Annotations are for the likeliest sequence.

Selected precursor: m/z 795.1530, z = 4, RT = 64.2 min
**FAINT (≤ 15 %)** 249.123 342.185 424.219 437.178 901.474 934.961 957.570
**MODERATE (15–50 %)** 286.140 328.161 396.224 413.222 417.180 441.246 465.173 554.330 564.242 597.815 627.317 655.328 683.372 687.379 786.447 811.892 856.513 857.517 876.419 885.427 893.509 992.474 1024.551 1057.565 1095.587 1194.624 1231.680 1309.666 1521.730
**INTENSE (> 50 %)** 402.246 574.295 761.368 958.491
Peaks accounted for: y3 +LNR (402.246); y5 +GD (574.295); y6 +I (687.379); y7 +V (786.447); y8 +D (901.474); y9 +G (958.491); y10 +V (1057.565); y11 +H (1194.624); y11^2 (597.815); y12^2 +D (655.328); y14 +PD (1521.730); y14^2 (761.368); y15^2 +T (811.892); y16^2 +F (885.427); y17^2 +V (934.961); y18^2 +D (992.474); b4 (328.161); b5 +L (441.246); b6 +L (554.330); b7 +E (683.372); b9 +PI (893.509); b10 +M (1024.551); b11 +A (1095.587); y16-H2O^2 (876.419); b5-NH3 (424.219); int FT (249.123); int AVD (286.140); int PIM (342.185); int PIMA (413.222); int MAVD (417.180); int PDDH (465.173); int PDDHV (564.242); int PIMAVD (627.317)
Ranked matches:
1. AGAQLLEPIMAVDVFTPDDHVGDVIGDLNR (confidence 99%)
Modifications: none | Formula: C139H221N37O46S | Intensity explained: 91% | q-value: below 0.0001 | Protein: Elongation factor G (fusA, B6ENH1) | Location: 593-622 | Organism: Aliivibrio salmonicida | Observed mass: 3176.583 Da | Order not shown by the fragments: A1-Q4, P8-I9, P17-D18, G26-D27, L28-R30

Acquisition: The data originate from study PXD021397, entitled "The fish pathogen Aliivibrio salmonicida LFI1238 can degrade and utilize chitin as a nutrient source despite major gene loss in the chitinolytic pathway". Organism: Aliivibrio salmonicida LFI1238. Recorded for this sample: strain: LFI1238; medium: minimal medium with 1% beta-chitin as sole carbon source; time: mid-exponential phase. Peptides were generated by digestion with trypsin. Spectra from Q Exactive, fragmentation method HCD.